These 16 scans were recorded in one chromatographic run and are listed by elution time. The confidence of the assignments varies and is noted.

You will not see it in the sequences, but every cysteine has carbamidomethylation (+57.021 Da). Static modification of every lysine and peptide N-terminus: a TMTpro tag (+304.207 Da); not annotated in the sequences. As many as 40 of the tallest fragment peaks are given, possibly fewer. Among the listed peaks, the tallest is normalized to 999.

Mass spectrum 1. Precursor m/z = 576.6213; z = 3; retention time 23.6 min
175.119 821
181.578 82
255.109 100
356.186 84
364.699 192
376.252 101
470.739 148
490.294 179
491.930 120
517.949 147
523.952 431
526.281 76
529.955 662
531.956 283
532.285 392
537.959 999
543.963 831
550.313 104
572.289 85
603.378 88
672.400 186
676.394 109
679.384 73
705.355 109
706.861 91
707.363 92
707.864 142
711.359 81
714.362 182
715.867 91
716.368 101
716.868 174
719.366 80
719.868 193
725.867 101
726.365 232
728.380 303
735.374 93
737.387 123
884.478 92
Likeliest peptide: ANLSPDRGS[Phospho]RDR 0.70 or ANLS[Phospho]PDRGSRDR 0.30
Same sequence; the site is what is uncertain.
Ions assigned for the leading candidate: 175.119 [y1] | 364.699 [y6-H3PO4(2+)] | 376.252 [b1] | 470.739 [y8-H3PO4(2+)] | 490.294 [b2] | 543.963 [precursor-H3PO4(3+)] | 572.289 [y5-H3PO4] | 603.378 [b3] | 672.400 [b4-H2O] | 884.478 [b6-H2O]

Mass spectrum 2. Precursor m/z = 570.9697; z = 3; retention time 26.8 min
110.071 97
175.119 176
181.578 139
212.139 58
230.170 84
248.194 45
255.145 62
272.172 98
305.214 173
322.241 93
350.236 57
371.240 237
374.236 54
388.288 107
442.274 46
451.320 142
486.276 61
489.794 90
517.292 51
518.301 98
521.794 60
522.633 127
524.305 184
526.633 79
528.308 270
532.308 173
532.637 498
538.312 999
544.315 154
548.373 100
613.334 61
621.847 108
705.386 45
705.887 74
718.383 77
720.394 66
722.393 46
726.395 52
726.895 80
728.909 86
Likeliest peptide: ARS[Phospho]SSVPRDVPR 0.35 or ARSS[Phospho]SVPRDVPR 0.30 or ARSSS[Phospho]VPRDVPR 0.25
Same sequence; the site is what is uncertain.
Ions assigned for the leading candidate: 175.119 [y1] | 255.145 [y2-NH3] | 272.172 [y2] | 305.214 [tag ion] | 371.240 [y3] | 538.312 [precursor-H3PO4(3+)] | 621.847 [b9-H3PO4(2+)] | 722.393 [y6-NH3]

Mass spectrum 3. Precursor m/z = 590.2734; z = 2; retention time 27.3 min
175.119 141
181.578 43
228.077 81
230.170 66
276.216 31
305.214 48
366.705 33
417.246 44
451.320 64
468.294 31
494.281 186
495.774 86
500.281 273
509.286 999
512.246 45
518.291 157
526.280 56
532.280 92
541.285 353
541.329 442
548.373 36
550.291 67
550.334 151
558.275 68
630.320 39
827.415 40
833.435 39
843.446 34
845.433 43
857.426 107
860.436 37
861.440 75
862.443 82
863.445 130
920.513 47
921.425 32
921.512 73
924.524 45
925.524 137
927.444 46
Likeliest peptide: M[Oxidation]GSS[Phospho]IER 0.75 or M[Oxidation]GSS[Phospho]LER 0.10 or something else 0.15
These differ only by I and L, which have the same mass.
Ions assigned for the leading candidate: 175.119 [y1] | 305.214 [tag ion] | 417.246 [y3] | 541.285 [precursor-H3PO4(2+)] | 558.275 [precursor-CH4SO(2+)] | 630.320 [y6-H3PO4]

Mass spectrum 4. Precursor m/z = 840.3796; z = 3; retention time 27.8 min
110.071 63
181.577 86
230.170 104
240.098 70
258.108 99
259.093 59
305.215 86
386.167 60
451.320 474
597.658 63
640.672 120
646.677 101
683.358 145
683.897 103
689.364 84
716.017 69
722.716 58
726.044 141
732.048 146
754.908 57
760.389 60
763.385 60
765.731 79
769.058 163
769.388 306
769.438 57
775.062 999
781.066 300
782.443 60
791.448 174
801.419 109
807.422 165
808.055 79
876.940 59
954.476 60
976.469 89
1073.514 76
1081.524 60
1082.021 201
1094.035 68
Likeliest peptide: S[Phospho]QVVRSRT[Phospho]PSASHEEQQE 0.15 or S[Phospho]QVVRS[Phospho]RTPSASHEEQQE 0.10 or S[Phospho]QVVRSRTPSAS[Phospho]HEEQQE 0.05 or SQVVRS[Phospho]RT[Phospho]PSASHEEQQE 0.05 or something else 0.65
Same sequence; the site is what is uncertain.
Ions assigned for the leading candidate: 110.071 [imm H] | 258.108 [y2-H2O] | 259.093 [y2-NH3] | 305.215 [tag ion] | 386.167 [y3-H2O] | 689.364 [b9-H3PO4(2+)] | 1073.514 [b16-H3PO4(2+)]

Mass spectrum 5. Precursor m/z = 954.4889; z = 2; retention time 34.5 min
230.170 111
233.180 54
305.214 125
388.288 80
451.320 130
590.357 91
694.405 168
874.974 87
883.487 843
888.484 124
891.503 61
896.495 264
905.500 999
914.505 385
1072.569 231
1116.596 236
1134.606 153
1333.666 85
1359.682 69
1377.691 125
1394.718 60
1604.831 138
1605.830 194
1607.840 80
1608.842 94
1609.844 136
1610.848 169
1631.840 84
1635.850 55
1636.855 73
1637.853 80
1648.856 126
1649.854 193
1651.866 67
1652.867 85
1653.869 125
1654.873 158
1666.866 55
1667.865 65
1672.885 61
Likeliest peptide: ERQTS[Phospho]LDNEK 0.65 or ERQT[Phospho]SLDNEK 0.20
Same sequence; the site is what is uncertain.
Ions assigned for the leading candidate: 305.214 [tag ion] | 451.320 [y1] | 590.357 [b2] | 694.405 [y3] | 888.484 [b5-H3PO4] | 905.500 [precursor-H3PO4(2+)] | 1116.596 [b7-H3PO4] | 1359.682 [b9-H3PO4]

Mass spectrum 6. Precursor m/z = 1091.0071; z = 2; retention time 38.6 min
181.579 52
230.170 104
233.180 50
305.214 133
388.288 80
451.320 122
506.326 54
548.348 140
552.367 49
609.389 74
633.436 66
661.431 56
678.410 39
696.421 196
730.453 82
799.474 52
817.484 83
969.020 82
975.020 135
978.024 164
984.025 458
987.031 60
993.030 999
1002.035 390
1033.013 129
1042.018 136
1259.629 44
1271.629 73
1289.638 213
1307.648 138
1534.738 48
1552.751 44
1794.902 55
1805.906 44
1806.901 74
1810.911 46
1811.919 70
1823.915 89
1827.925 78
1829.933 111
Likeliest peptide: SRLS[Phospho]SSS[Phospho]SNDSGTK 0.15 or SRLS[Phospho]SSSS[Phospho]NDSGTK 0.15 or SRLS[Phospho]SS[Phospho]SSNDSGTK 0.10 or SRLSS[Phospho]SSS[Phospho]NDSGTK 0.10 or something else 0.50
Same sequence; the site is what is uncertain.
Ions assigned for the leading candidate: 305.214 [tag ion] | 451.320 [y1] | 548.348 [b2] | 552.367 [y2] | 609.389 [y3] | 633.436 [a3] | 661.431 [b3] | 678.410 [y4-H2O] | 696.421 [y4] | 730.453 [b4-H3PO4] | 817.484 [b5-H3PO4] | 1042.018 [precursor-H3PO4(2+)]

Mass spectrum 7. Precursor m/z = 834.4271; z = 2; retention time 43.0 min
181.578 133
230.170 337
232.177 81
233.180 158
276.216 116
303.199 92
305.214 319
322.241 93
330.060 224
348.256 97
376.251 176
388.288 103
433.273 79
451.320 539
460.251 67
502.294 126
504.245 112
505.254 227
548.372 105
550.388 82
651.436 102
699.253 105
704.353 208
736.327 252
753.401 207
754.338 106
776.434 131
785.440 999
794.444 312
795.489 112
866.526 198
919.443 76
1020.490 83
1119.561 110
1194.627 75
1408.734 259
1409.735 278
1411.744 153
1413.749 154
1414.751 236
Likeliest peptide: AGS[Phospho]SDAGSTVK 0.90 or AGSS[Phospho]DAGSTVK 0.10
Same sequence; the site is what is uncertain.
Ions assigned for the leading candidate: 305.214 [tag ion] | 348.256 [a1] | 376.251 [b1] | 433.273 [b2] | 451.320 [y1] | 502.294 [b3-H3PO4] | 550.388 [y2] | 651.436 [y3] | 704.353 [b5-H3PO4] | 785.440 [precursor-H3PO4(2+)] | 795.489 [y5] | 866.526 [y6] | 919.443 [b8-H3PO4] | 1020.490 [b9-H3PO4] | 1119.561 [b10-H3PO4] | 1194.627 [y10-H3PO4]

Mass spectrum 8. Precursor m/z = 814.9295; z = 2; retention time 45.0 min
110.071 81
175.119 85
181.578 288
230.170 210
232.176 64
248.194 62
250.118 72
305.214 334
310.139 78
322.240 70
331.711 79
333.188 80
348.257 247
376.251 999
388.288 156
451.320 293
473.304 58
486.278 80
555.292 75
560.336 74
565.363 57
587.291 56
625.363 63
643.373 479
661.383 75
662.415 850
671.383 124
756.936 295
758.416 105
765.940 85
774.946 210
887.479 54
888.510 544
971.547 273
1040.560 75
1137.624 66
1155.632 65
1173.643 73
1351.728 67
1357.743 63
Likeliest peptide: APST[Phospho]PEPNK 0.99
Ions assigned: 305.214 [tag ion] | 348.257 [a1] | 376.251 [b1] | 451.320 [y1] | 473.304 [b2] | 486.278 [y6-H3PO4(2+)] | 560.336 [b3] | 565.363 [y2] | 643.373 [b4-H3PO4] | 662.415 [y3] | 765.940 [precursor-H3PO4(2+)] | 888.510 [y5] | 971.547 [y6-H3PO4] | 1155.632 [y8-H3PO4]

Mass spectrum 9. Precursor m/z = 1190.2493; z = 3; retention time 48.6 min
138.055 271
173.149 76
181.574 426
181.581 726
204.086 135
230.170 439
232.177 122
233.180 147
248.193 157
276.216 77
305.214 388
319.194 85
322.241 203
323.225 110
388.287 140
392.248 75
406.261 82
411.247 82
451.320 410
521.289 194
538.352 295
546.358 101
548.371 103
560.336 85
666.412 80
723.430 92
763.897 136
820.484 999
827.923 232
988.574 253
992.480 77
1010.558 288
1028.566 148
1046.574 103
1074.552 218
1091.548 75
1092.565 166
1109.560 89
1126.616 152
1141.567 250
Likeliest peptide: TDGKEEEEQPSTSATQSS[Phospho]PAPGQSK 0.55 or TDGKEEEEQPSTSATQS[Phospho]SPAPGQSK 0.15 or TDGKEEEEQPSTS[Phospho]ATQSSPAPGQSK 0.05 or TDGKEEEEQPS[Phospho]TSATQSSPAPGQSK 0.05 or something else 0.20
Same sequence; the site is what is uncertain.
Ions assigned for the leading candidate: 305.214 [tag ion] | 406.261 [b1] | 451.320 [y1] | 521.289 [b2] | 538.352 [y2] | 666.412 [y3] | 723.430 [y4] | 763.897 [b8(2+)] | 820.484 [y5] | 827.923 [b9(2+)] | 988.574 [y7]

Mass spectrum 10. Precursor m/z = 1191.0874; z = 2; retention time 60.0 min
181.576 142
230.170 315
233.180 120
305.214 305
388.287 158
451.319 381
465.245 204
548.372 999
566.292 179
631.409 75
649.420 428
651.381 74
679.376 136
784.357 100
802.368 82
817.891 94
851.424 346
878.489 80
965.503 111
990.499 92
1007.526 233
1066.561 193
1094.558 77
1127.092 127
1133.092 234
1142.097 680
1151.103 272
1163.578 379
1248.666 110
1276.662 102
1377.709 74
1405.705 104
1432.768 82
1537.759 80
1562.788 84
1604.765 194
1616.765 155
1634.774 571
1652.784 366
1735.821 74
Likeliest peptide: CTLGDRSS[Phospho]LENDTPK 0.90 or CTLGDRS[Phospho]SLENDTPK 0.05
Same sequence; the site is what is uncertain.
Ions assigned for the leading candidate: 305.214 [tag ion] | 451.319 [y1] | 465.245 [b1] | 548.372 [y2] | 566.292 [b2] | 631.409 [y3-H2O] | 649.420 [y3] | 651.381 [a3] | 679.376 [b3] | 817.891 [b12-H3PO4(2+)] | 851.424 [b5] | 878.489 [y5] | 990.499 [b6-NH3] | 1007.526 [b6] | 1066.561 [a7] | 1094.558 [b7] | 1142.097 [precursor-H3PO4(2+)] | 1163.578 [b8-H3PO4] | 1276.662 [b9-H3PO4] | 1405.705 [b10-H3PO4] | 1432.768 [y10-H3PO4] | 1634.774 [b12-H3PO4] | 1735.821 [b13-H3PO4]

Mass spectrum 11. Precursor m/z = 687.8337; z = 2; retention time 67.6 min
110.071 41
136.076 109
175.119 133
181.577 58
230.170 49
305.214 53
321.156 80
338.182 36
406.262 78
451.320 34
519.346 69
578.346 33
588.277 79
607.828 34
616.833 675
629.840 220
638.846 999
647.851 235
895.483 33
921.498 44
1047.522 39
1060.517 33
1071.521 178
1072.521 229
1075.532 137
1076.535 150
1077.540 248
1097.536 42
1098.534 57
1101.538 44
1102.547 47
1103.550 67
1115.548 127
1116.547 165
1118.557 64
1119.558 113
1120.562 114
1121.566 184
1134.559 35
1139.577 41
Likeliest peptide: TITS[Phospho]SYYR 0.70 or TIT[Phospho]SSYYR 0.25
Same sequence; the site is what is uncertain.
Ions assigned for the leading candidate: 136.076 [imm Y] | 175.119 [y1] | 305.214 [tag ion] | 321.156 [y2-NH3] | 338.182 [y2] | 406.262 [b1] | 519.346 [b2] | 588.277 [y4] | 638.846 [precursor-H3PO4(2+)]

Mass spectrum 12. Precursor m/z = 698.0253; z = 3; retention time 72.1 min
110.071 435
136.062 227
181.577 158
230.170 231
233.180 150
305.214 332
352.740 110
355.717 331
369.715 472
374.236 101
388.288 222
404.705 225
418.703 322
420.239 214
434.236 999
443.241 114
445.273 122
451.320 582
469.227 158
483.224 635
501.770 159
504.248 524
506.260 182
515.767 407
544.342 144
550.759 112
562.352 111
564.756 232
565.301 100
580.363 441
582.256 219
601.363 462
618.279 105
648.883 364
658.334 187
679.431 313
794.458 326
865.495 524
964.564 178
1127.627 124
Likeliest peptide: S[Phospho]AVGHEYVADVEK 0.99
Ions assigned: 110.071 [imm H] | 305.214 [tag ion] | 369.715 [b5-H3PO4(2+)] | 418.703 [b5(2+)] | 434.236 [b6-H3PO4(2+)] | 445.273 [b2-H3PO4] | 451.320 [y1] | 483.224 [b6(2+)] | 515.767 [b7-H3PO4(2+)] | 544.342 [b3-H3PO4] | 562.352 [y2-H2O] | 564.756 [b7(2+)] | 565.301 [b8-H3PO4(2+)] | 580.363 [y2] | 601.363 [b4-H3PO4] | 658.334 [b10-H3PO4(2+)] | 679.431 [y3] | 794.458 [y4] | 865.495 [y5] | 964.564 [y6] | 1127.627 [y7]

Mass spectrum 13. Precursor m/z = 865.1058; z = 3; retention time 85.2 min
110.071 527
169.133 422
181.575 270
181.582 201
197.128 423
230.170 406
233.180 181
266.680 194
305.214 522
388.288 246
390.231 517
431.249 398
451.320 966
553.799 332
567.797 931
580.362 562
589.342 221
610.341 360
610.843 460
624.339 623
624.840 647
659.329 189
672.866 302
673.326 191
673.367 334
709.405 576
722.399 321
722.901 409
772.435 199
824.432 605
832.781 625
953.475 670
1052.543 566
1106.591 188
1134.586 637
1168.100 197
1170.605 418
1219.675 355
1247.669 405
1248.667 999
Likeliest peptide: ARYPS[Phospho]GSEIPVVEDEEK 0.90 or ARYPSGS[Phospho]EIPVVEDEEK 0.05
Same sequence; the site is what is uncertain.
Ions assigned for the leading candidate: 169.133 [internal PV-CO] | 197.128 [internal PV] | 266.680 [b2(2+)] | 305.214 [tag ion] | 431.249 [b5-H3PO4(2+)] | 451.320 [y1] | 567.797 [b8-H3PO4(2+)] | 580.362 [y2] | 624.339 [b9-H3PO4(2+)] | 624.840 [y8(2+)] | 672.866 [b10-H3PO4(2+)] | 673.326 [b9(2+)] | 673.367 [b10-H3PO4(2+) iso1] | 709.405 [y3] | 722.399 [b11-H3PO4(2+)] | 722.901 [b11-H3PO4(2+) iso1] | 824.432 [y4] | 953.475 [y5] | 1052.543 [y6] | 1134.586 [b8-H3PO4] | 1247.669 [b9-H3PO4] | 1248.667 [y8]

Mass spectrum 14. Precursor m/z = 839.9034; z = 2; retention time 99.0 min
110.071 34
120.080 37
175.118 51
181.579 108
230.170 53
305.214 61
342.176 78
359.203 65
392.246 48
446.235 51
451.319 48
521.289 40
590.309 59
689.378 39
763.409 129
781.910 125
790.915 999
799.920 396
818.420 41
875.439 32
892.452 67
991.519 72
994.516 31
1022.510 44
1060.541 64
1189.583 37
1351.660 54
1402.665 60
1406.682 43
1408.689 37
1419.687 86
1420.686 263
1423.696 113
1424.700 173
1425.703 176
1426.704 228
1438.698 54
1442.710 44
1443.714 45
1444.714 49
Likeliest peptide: SES[Phospho]VEGFLSPSR 0.99
Ions assigned: 120.080 [imm F] | 175.118 [y1] | 305.214 [tag ion] | 342.176 [y3-NH3] | 359.203 [y3] | 392.246 [b1] | 446.235 [y4] | 521.289 [b2] | 590.309 [b3-H3PO4] | 689.378 [b4-H3PO4] | 763.409 [y7] | 790.915 [precursor-H3PO4(2+)] | 818.420 [b5-H3PO4] | 875.439 [b6-H3PO4] | 892.452 [y8] | 991.519 [y9] | 1022.510 [b7-H3PO4] | 1060.541 [y10-H3PO4] | 1189.583 [y11-H3PO4]

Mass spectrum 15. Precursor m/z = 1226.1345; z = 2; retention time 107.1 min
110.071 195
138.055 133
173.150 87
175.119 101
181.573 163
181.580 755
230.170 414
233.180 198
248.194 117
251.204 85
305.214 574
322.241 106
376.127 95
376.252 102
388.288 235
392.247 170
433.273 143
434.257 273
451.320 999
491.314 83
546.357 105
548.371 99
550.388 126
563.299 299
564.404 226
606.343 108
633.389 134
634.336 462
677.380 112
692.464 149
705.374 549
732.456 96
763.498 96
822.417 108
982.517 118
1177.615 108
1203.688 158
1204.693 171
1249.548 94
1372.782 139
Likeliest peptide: EEAAPPT[Phospho]PAPDDLAQLK 0.99
Ions assigned: 305.214 [tag ion] | 376.127 [internal PPT[Phospho]] | 434.257 [b1] | 451.320 [y1] | 563.299 [b2] | 564.404 [y2] | 606.343 [a3] | 634.336 [b3] | 677.380 [a4] | 692.464 [y3] | 705.374 [b4] | 763.498 [y4] | 982.517 [b7-H3PO4] | 1203.688 [y8] | 1204.693 [y8 iso1]

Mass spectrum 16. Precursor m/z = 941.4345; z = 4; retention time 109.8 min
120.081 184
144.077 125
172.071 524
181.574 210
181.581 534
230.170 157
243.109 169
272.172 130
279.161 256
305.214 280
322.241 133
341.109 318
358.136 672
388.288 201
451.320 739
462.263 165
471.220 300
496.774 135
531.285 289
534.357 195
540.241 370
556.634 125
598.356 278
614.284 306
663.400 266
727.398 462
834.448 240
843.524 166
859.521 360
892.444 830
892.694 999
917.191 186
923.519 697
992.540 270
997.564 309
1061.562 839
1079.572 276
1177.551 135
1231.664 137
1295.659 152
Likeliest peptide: HFSTLKDDDLVEFS[Phospho]DLES[Phospho]EDDERPR 0.45 or HFS[Phospho]TLKDDDLVEFSDLES[Phospho]EDDERPR 0.10 or something else 0.45
Same sequence; the site is what is uncertain.
Ions assigned for the leading candidate: 120.081 [imm F] | 272.172 [y2] | 279.161 [y4(2+)] | 305.214 [tag ion] | 556.634 [b9(3+)] | 614.284 [y10-H3PO4(2+)] | 834.448 [b9(2+)]

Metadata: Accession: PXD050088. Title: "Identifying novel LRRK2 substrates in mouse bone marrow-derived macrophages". Origin (species): Mus musculus. Cells lysed in urea buffer, reduced, alkylated, digested with LysC and trypsin, TMTpro 16-plex labelled and pooled. Phosphopeptides enriched by sequential metal oxide affinity chromatography (SMOAC), basic reversed-phase fractionated, analysed on an Orbitrap Eclipse with HCD MS2 or SPS MS3. Recorded for this sample: material: bone marrow-derived macrophages. Protein cleavage by trypsin. The fragmentation method was HCD, and the measurements were made on Orbitrap Eclipse.